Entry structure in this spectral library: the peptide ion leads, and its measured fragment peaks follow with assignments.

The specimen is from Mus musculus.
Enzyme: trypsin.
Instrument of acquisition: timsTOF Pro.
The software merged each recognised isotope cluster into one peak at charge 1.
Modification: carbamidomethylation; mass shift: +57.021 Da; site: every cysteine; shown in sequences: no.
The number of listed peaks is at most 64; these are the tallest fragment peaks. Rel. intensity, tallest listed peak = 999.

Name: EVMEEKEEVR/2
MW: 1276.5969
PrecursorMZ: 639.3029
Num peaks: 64
211.106 128 b2-H2O
233.093 117
274.185 45 y2
351.166 63
367.243 51
388.133 65
391.136 56
409.146 52
451.217 74 y7-NH3++
457.694 69
457.742 87
471.223 48
477.236 45
489.208 45 b4
516.748 44
517.295 45
532.269 170 y4
537.290 55
541.231 58
551.293 52
556.718 95
579.769 103
583.771 106
598.278 54
631.297 92
645.257 38
660.362 404 y5
660.796 40
663.322 60
687.333 55
742.278 40
743.413 45
744.359 35
762.401 56
771.393 67 y6-H2O
777.311 56
789.407 559 y6
792.409 48
800.384 39
835.263 65
835.391 48
840.401 35
857.378 113 b7-H2O
865.418 86
882.432 55
884.545 55
901.421 48 y7-NH3
918.453 582 y7
920.443 48
922.390 50
966.468 44
974.646 47
978.614 61
1018.435 69
1033.573 48
1034.597 52
1049.488 999 y8
1051.490 79
1065.527 134
1131.554 41 y9-NH3
1148.569 41 y9
1259.583 425
1277.608 864
1280.643 94
ID confidence: 0.99

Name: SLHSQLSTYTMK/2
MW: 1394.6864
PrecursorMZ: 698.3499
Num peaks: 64
200.138 77
320.169 272 b3-H2O
324.100 79
329.179 76 internal-SQL
338.180 322 b3
361.192 127 y3-H2O
395.196 106
438.242 72
462.195 95
466.241 85 internal-LHSQ
474.075 67
506.218 241
529.617 135
531.217 94
555.746 135
559.777 100 b10++
583.219 98
585.220 179
605.271 96
609.724 105
625.794 81
631.797 72
636.310 71
645.267 91
649.335 83 b6-NH3
659.352 259
659.753 151
684.325 88
689.790 101
690.818 148
706.368 106
713.353 85
730.342 117 y6
739.333 78
746.350 76
748.345 96
804.320 87
836.423 90 b8-H2O
843.444 100 y7
849.493 67
854.431 142 b8
879.404 92
889.376 150
900.431 76
904.412 96
925.425 67
936.439 79
954.451 67 y8-NH3
956.962 79
983.433 71
988.499 82
994.741 96
1012.434 186
1033.460 69
1058.512 274 y9
1069.458 580
1120.549 172
1139.496 110
1170.542 134
1178.566 136 y10-NH3
1195.576 999 y10
1394.698 961
1396.620 872
1397.702 603
ID confidence: 0.99

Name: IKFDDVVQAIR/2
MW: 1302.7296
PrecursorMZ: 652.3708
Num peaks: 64
225.161 37 b2-NH3
253.093 50
286.161 46
323.696 49
338.241 51
345.977 51
372.145 73
372.246 42
381.166 39
391.194 50
404.221 62
409.202 80
426.211 68
430.130 54
449.204 44
460.216 47
470.273 84 y4-NH3
487.212 42
495.755 55
499.297 47
529.227 67
531.688 53
540.177 78
546.806 63
547.191 90
573.696 73
580.317 62
581.072 61
586.827 54 y10-H2O++
595.878 66
643.857 70 p-NH3++
644.769 75
685.443 179 y6
687.453 68
704.337 57
730.317 44
732.359 48
735.323 43
784.452 66
786.269 43
801.467 64
816.390 38
817.458 44 b7
826.086 39
908.421 39
915.489 358 y8
928.419 44
944.470 56
988.549 42
992.396 39
1015.587 39
1048.453 48
1062.562 999 y9
1064.431 48
1064.556 69
1065.576 74
1072.551 49
1076.536 39
1122.639 46
1147.485 65
1184.576 39
1190.652 547 y10
1191.671 57
1304.744 553
ID confidence: 0.99

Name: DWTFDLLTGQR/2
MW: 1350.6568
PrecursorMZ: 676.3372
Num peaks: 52
274.115 383 a2
302.118 264 b2
360.197 130 y3
409.132 93
461.246 155 y4
479.302 164
490.177 71
494.241 225
496.726 221
504.231 127
516.977 212
534.262 198
546.299 45
572.309 109
574.250 170
574.318 335
575.336 146
612.820 121
625.173 166
631.316 111
634.614 82
634.893 152
668.277 112
678.333 82
687.420 564 y6
688.407 182
715.305 180
745.391 102
756.406 430
759.379 102
760.417 116
801.979 73
802.446 553 y7
851.424 237
874.422 89
884.483 168
936.512 116
949.245 80
949.510 413 y8
950.513 999
955.181 73
980.125 95
995.371 107
1016.526 112
1032.545 70 y9-H2O
1050.551 233 y9
1051.574 633
1080.473 146
1119.480 50
1189.890 43
1297.684 84
1563.528 148
ID confidence: 0.99

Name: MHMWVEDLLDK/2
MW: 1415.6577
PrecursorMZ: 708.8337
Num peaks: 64
244.170 88
261.086 78
269.104 123 b2
342.196 121
354.154 71
355.189 100
376.219 133
381.171 87
400.143 311 b3
413.113 74
452.116 92
465.689 74
488.300 217 y4
513.191 98
519.783 72
530.227 77
558.228 208
580.234 141
581.791 83
588.263 93
590.135 88
604.335 105
612.324 95
618.301 95
630.975 105
636.356 92
639.835 88
644.822 89
663.349 148
664.328 179
691.810 116
726.387 111
729.852 117
732.382 250 y6
733.347 105
742.459 134
752.372 90
777.372 97
801.392 179
804.843 93
810.733 121
831.449 85 y7
832.438 135
837.488 84
859.519 94
912.339 72
939.548 71
944.811 101
946.973 81
955.778 82
959.963 76
974.518 150
987.471 213
1017.520 612 y8
1043.447 72
1103.612 150
1122.542 122
1134.554 120
1148.571 360 y9
1155.538 75 b9
1232.595 559
1285.613 282 y10
1416.665 999 p
1508.828 142
ID confidence: 0.99